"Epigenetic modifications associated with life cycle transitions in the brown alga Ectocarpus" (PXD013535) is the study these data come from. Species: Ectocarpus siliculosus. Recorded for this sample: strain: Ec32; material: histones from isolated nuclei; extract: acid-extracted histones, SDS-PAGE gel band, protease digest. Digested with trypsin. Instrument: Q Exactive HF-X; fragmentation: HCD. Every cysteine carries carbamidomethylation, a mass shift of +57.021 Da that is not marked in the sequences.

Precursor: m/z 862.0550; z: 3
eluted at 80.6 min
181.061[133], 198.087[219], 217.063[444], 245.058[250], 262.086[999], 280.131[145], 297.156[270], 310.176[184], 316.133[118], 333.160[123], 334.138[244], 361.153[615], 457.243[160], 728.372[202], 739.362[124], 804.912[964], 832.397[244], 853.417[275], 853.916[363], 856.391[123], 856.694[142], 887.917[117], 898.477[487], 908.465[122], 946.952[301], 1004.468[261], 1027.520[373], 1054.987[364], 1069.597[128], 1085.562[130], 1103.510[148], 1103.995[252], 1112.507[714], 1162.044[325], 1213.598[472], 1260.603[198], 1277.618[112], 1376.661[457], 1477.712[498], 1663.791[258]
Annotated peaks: y2 +YK at 310.176, y3 +F at 457.243, y5 +RD at 728.372, y7 +GI at 898.477, y8 +E at 1027.520, y9 +W at 1213.598, y10 +Y at 1376.661, y11 +T at 1477.712, y11^2 at 739.362, y12 +W at 1663.791, y12^2 at 832.397, y14^2 +TQ at 946.952, y15^2 +D at 1004.468, y16^2 +T at 1054.987, y17^2 +D at 1112.507, y18^2 +V at 1162.044, b2 +M(+15.99)N at 262.086, b3 +V at 361.153, y13-17^2 at 887.917, y17-17^2 at 1103.995, b2-64 at 198.087, b2-17 at 245.058, b3-64 at 297.156, a3 at 333.160
Suggested sequence: M(+15.99)NVDTDTQWTYWEGIRDFYK (99%)
Molecular formula: C117H162N28O37S
Calculated monoisotopic mass: 2583.1376 Da
Share of listed intensity explained: 69%
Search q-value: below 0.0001
From protein: fructose-bisphosphate aldolase (Esi_0138_0072, D7FJY2)
Residues: 243-262
Protein's organism: Ectocarpus siliculosus
Stretches of unproven order: M1-N2, T7-Q8, G14-I15, R16-D17, Y19-K20